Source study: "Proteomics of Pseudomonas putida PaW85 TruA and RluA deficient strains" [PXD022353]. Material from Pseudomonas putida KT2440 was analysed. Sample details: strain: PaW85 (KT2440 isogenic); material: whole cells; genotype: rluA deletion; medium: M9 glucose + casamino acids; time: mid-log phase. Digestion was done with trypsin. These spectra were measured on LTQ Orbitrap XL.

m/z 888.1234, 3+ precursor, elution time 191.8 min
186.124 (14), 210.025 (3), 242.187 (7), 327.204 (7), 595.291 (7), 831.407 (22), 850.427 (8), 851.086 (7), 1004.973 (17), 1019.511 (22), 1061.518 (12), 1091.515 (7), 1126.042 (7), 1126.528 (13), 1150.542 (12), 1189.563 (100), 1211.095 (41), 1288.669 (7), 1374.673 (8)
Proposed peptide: IKGLELGADDYLGKPFNPDELMAR
Confidence in the match: 0.90
Alternatives: none
Chemical formula: C119H188N30O37S
Backbone bonds with an ion: 8 of 23
Protein match: DNA-binding dual transcriptional regulator OmpR (ompR, Q88R87)
Location: 98-121
Organism: Pseudomonas putida
Neutral mass: 2661.348 Da
Order not fixed by the main ion series: G3-L4, G7-L12, G13-K14, P15-N17, P18-R24
Peak identities:
* 186.12 = internal-KG
* 242.19 = b2
* 595.29 = y10^2
* 831.41 = y7
* 850.43 = y23^3
* 1004.97 = y18^2
* 1061.52 = y19^2
* 1126.04 = y20^2
* 1189.56 = y10
* 1211.10 = y22^2
* 1288.67 = b12
* 1374.67 = y12